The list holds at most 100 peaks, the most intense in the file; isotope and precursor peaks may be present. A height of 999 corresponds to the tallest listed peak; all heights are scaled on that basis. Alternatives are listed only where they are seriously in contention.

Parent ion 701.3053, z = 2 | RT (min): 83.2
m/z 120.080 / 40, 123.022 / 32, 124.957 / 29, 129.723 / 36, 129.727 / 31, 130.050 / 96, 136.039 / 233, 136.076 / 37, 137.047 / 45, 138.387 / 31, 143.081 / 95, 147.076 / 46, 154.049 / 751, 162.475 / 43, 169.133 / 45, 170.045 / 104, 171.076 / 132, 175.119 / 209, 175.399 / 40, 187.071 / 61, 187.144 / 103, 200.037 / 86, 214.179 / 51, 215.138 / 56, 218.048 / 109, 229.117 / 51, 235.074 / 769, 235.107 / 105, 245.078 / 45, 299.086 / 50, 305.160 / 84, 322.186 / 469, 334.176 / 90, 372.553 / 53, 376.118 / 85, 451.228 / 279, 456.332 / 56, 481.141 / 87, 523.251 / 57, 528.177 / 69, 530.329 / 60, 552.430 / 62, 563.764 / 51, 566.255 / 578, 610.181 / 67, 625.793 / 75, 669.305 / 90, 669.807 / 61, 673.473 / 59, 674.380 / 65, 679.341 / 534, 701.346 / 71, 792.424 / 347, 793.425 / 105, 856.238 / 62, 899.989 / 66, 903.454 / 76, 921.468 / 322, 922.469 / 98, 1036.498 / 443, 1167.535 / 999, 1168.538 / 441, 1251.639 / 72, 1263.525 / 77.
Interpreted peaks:
175.119,y1
322.186,y2
451.228,y3
566.255,y4
679.341,y5
792.424,y6
921.468,y7
1036.498,y8
1167.535,y9
235.074,b2
481.141,b4
610.181,b5
305.160,y2-NH3
903.454,y7-H2O
171.076,b2-CH4SO
669.305,precursor-CH4SO^2+
229.117,internal ID
245.078,internal DE
376.118,internal MDE
120.080,F immonium
669.807,precursor-CH4SO^2+ iso1
793.425,y6 iso1
922.469,y7 iso1
1168.538,y9 iso1
Match: SM[+15.9949]MDELIDEFR
Estimated probability: 99%
Modified residues: oxidation on M2 | Formula: C58H92N14O22S2 | Calculated monoisotopic mass: 1400.5952 Da | Cleavages seen: 9 of 10

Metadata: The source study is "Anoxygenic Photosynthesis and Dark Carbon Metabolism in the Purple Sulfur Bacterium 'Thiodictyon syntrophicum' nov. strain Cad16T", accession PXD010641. Organism(s): Candidatus Thiodictyon syntrophicum str. Cad16. Sample conditions: strain: Cad16T; genome: GCA_002813775.1; material: cells from in situ dialysis bag culture; medium: autotrophic Pfennig's medium II; setting: Lake Cadagno chemocline, in situ. The digestion used trypsin. Acquisition details: instrument Q Exactive, fragmentation HCD.